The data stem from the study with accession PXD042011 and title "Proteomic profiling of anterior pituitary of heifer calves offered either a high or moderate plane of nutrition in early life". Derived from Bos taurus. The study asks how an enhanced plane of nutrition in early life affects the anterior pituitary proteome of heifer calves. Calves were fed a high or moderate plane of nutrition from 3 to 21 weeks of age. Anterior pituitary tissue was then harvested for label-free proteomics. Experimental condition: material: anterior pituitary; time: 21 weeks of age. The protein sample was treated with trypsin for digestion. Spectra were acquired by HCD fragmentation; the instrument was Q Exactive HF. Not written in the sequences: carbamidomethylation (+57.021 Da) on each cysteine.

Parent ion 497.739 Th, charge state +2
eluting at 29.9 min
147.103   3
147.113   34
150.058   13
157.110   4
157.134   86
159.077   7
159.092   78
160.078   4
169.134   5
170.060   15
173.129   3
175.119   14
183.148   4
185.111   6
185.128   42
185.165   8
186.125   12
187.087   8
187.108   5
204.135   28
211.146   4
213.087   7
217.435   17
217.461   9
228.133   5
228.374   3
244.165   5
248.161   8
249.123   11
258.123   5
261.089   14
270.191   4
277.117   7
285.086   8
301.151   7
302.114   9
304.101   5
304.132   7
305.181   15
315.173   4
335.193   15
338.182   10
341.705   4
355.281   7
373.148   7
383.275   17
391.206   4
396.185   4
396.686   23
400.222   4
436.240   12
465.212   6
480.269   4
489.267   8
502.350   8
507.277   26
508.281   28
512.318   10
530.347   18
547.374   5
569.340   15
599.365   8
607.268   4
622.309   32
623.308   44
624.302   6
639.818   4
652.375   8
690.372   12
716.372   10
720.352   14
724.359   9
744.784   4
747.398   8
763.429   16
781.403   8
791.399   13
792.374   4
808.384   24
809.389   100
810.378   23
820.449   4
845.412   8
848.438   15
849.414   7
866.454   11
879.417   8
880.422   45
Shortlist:
1) RLLEGM[Oxidation]EM [85%]
Theoretical neutral mass: 993.4623 Da | Bonds covered: 6 of 7 | Observed mass: 993.463 Da | Stretches of unproven order: R1-L2
Annotated peaks:
* 150.058 = y1+
* 261.089 = y2-H2O+
* 270.191 = b2+
* 355.281 = a3+
* 383.275 = b3+
* 512.318 = b4+
* 569.340 = b5+
* 652.375 = b6-CH4SO+
* 716.372 = b6+
* 845.412 = b7+